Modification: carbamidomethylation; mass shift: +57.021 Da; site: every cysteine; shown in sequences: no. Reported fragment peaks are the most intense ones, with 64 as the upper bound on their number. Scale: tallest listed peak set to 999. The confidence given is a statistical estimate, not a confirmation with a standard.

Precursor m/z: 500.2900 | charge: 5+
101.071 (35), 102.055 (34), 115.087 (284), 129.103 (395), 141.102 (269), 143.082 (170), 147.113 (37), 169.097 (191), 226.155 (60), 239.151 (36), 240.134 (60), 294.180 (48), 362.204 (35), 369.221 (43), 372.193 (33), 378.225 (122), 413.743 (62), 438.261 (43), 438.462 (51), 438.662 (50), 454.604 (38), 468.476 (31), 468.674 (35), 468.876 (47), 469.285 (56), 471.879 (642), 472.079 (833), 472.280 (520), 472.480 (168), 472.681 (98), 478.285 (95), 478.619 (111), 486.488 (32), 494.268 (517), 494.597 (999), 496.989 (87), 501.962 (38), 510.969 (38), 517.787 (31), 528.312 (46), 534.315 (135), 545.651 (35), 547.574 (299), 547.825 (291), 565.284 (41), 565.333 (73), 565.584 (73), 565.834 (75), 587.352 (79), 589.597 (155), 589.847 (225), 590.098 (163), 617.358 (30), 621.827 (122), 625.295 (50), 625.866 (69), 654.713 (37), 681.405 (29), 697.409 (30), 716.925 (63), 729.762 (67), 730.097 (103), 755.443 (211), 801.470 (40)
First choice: AAPAPKAQKGQKAPAQKAPAPKASGK
Conf.: 90%
Alternatives: none
Mods: none | Chemical formula: C110H189N35O31 | Monoisotopic mass: 2496.4289 Da | Source protein: Large ribosomal subunit protein eL14 (RPL14, P50914) | Protein positions: 188-213 | Species: Homo sapiens | Observed mass: 2496.414 Da | Residues the ladder does not order: A7-K9, G10-A13, P14-K17, P19-A20, P21-K22, A23-G25
Assignments: y1 147.113 | y4 362.204 | y6 587.352 | y6(2+) 294.180 | y8 755.443 | y8(2+) 378.225 | y9(2+) 413.743 | y13(2+) 625.866 | y17(3+) 545.651 | y20(3+) 654.713 | y21(3+) 697.409 | y22(3+) 729.762 | y24(5+) 471.879 | b2 143.082 | b3 240.134 | y1-H2O 129.103 | y8-H2O(2+) 369.221 | y13-NH3(2+) 617.358 | y15-NH3(2+) 716.925 | a2 115.087 | imm. Q 101.071 | y24(5+) isotope 472.079 | y24(5+) 2nd isotope 472.280 | y24(5+) 3rd isotope 472.480 | y22(3+) isotope 730.097

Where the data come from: Taxon: Homo sapiens. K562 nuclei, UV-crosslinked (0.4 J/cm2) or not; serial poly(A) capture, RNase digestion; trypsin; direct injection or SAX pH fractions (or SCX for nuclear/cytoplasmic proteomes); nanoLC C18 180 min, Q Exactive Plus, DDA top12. Sample conditions: strain: K562; material: cytoplasmic fraction; extract: total protein; method: nanoLC-MS/MS Q Exactive Plus, data-dependent. Digestion of the proteins employed trypsin. The fragmentation method was HCD.